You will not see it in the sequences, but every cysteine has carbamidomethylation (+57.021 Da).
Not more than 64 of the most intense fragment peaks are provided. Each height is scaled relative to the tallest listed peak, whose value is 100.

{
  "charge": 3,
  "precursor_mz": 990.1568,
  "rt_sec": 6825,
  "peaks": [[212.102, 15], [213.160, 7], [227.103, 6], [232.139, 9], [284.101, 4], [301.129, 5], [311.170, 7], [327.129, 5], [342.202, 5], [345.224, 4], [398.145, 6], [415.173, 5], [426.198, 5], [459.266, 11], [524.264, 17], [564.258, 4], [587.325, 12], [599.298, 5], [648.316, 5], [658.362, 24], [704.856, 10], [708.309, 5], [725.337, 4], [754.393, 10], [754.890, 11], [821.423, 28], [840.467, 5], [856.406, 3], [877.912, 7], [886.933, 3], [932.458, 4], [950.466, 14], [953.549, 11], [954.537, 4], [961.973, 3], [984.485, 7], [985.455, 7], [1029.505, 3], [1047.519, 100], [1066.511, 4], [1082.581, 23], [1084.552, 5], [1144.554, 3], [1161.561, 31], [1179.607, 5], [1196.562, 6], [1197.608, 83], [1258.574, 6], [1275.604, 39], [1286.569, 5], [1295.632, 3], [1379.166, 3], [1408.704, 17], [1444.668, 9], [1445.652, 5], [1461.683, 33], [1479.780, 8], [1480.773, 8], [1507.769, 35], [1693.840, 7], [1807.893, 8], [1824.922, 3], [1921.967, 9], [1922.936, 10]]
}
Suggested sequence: LVEVNRELEDPNVWNNPEYAQNLGR [0.99]
Molecular formula: C129H198N38O43
Calculated monoisotopic mass: 2967.4475 Da
Precursor mass error: +0.4 ppm
Cleavages seen: 16 of 24
Source protein: Peptide chain release factor 2 (prfB, E1JGJ8)
Residues: 33-57
Neutral mass: 2967.449 Da
Explained peaks:
  212.10 internal PN
  213.16 b(2)
  227.10 internal PE
  232.14 y(2)
  301.13 internal WN
  311.17 internal PNV
  327.13 internal DPN
  342.20 b(3)
  345.22 y(3)
  415.17 internal WNN
  426.20 internal DPNV
  459.27 y(4)
  524.26 y(9)++
  587.33 y(5)
  658.36 y(6)
  704.86 b(12)++
  725.34 internal PNVWNN
  754.39 b(13)++
  754.89 b(13)++ isotope
  821.42 y(7)
  877.91 y(15)-NH3++
  932.46 y(8)-H2O
  950.47 y(8)
  984.49 parent-NH3+++
  1029.51 y(9)-H2O
  1047.52 y(9)
  1082.58 b(9)
  1161.56 y(10)
  1179.61 b(10)-H2O
  1197.61 b(10)
  1258.57 y(11)-NH3
  1275.60 y(11)
  1408.70 b(12)
  1444.67 y(12)-NH3
  1461.68 y(12)
  1479.78 a(13)
  1480.77 a(13) isotope
  1507.77 b(13)
  1693.84 b(14)
  1807.89 b(15)

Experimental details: The sample was sourced from Pseudomonas aeruginosa PAO1. Protein cleavage by trypsin. Recorded on Q Exactive.